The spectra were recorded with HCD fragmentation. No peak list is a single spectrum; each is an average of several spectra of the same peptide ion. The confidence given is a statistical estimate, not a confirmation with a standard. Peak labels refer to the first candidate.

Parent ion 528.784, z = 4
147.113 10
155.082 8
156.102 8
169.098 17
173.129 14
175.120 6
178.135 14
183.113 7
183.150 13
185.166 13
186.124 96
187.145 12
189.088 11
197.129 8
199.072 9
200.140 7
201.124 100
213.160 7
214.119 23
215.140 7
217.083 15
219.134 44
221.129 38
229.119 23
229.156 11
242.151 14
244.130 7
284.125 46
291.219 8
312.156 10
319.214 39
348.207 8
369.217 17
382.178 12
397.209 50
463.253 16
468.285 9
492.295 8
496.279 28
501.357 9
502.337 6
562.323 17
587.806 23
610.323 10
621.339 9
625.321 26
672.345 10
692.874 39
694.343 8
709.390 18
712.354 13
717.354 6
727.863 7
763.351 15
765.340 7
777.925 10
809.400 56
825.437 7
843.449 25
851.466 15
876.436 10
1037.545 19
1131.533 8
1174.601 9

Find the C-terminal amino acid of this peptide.
Lysine, written K.

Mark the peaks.
147.113	y1
502.337	y5
851.466	y8
1037.545	y9
1174.601	y10
587.806	y10(2+)
692.874	y12(2+)
777.925	y14(2+)
229.119	b2
825.437	b8
201.124	a2
348.207	int(PIH)

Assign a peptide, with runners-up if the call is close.
DIDTIGIPIHWGYEGVAKK (99%)

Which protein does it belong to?
Formate dehydrogenase-O major subunit (fdoG, P32176), residues 967 to 985.

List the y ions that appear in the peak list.
y1, y5, y8, y9, y10, y12 and y14.

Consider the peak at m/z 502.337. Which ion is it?
The peak at m/z 502.337 belongs to y5, i.e. the last 5 residues (GVAKK), charge 1+.

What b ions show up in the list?
b2 and b8.